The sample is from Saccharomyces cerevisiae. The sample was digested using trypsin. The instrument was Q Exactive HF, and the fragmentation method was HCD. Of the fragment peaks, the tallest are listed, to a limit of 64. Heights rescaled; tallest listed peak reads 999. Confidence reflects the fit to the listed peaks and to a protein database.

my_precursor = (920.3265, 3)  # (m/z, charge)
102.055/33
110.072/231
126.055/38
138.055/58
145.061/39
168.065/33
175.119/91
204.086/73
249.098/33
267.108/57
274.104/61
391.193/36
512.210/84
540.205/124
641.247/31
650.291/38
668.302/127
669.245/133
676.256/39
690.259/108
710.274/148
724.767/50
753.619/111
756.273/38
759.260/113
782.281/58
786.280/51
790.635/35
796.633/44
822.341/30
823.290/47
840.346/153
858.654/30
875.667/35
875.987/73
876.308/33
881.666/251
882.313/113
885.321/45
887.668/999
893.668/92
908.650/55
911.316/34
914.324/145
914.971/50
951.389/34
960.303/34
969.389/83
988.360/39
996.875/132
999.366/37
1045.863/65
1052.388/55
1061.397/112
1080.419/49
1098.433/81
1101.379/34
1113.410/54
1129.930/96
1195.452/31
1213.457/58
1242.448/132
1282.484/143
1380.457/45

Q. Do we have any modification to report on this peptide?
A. Yes, it is modified: phosphorylation on S13.

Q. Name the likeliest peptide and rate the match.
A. SGEEHESENNEHS[Phospho]DEEGDNYSER, 99%

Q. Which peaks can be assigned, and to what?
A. 102.06 is imm(E), 110.07 is imm(H), 145.06 is b2, 175.12 is y1, 249.10 is int(EH-H2O), 267.11 is int(EH), 274.10 is b3, 391.19 is y3, 512.21 is a5, 540.21 is b5, 650.29 is y5-H2O, 668.30 is y5, 669.25 is b6, 690.26 is b12++, 710.27 is y12-H3PO4++, 724.77 is b13-H3PO4++, 756.27 is b7, 759.26 is y12++, 782.28 is b14-H3PO4++, 822.34 is y7-H2O, 840.35 is y7, 885.32 is b8, 887.67 is precursor-H3PO4+++, 911.32 is b16-H3PO4++, 914.32 is precursor-H2O+++, 951.39 is y8-H2O, 969.39 is y8, 996.88 is y17-H3PO4++, 999.37 is b9, 1045.86 is y17++, 1061.40 is y18-H3PO4++, 1080.42 is y9-H2O, 1098.43 is y9, 1101.38 is y18-H2O++, 1113.41 is b10, 1129.93 is y19-H3PO4++, 1195.45 is y10-H2O, 1213.46 is y10, 1242.45 is b11, 1282.48 is y11-H3PO4, 1380.46 is y11